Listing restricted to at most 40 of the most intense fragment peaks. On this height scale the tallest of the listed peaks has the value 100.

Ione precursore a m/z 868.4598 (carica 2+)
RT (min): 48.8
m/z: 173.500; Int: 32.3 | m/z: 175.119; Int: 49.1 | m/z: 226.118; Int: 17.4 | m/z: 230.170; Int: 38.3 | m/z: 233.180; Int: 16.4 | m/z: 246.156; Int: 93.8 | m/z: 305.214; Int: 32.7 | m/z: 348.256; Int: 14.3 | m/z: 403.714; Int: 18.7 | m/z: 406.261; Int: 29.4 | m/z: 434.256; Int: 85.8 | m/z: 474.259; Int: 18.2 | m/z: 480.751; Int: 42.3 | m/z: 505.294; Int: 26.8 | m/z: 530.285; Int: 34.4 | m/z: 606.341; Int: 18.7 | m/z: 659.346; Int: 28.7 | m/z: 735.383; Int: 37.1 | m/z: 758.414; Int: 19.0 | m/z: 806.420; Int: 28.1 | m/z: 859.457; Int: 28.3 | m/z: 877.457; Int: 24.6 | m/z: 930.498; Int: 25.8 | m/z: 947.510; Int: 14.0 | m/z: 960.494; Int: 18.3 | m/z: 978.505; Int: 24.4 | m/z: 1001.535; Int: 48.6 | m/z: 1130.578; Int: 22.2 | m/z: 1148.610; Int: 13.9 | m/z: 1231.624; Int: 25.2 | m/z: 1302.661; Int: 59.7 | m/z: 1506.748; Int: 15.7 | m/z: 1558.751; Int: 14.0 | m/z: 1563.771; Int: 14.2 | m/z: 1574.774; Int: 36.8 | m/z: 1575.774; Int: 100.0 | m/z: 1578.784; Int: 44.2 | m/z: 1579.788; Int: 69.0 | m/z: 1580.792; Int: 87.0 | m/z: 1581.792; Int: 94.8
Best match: (+304.21)-EATEAATVAAAAEAR (near certain)
Formula: C66[13C]7H123N19[15N]2O27 | Error: -1.3 ppm | Share of listed intensity explained: 51% | Cleavages seen: 11 of 14 | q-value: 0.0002 | Protein match: Synaptic vesicle membrane protein VAT-1 homolog (Vat1, Q3MIE4) | Order not shown by the fragments: A10-E13
Peaks accounted for: y1 at 175.119 | y2 at 246.156 | whole tag at 305.214 | a1 at 406.261 | b1 at 434.256 | b2 at 505.294 | b3 at 606.341 | y7 at 659.346 | b4 at 735.383 | y8 at 758.414 | b5 at 806.420 | y9 at 859.457 | b6 at 877.457 | y10 at 930.498 | b7-18 at 960.494 | b7 at 978.505 | y11 at 1001.535 | y12 at 1130.578 | b9 at 1148.610 | y13 at 1231.624 | y14 at 1302.661

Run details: Derived from Rattus norvegicus. Protease: trypsin. For these measurements the instrument was Orbitrap Fusion and fragmentation was done by HCD.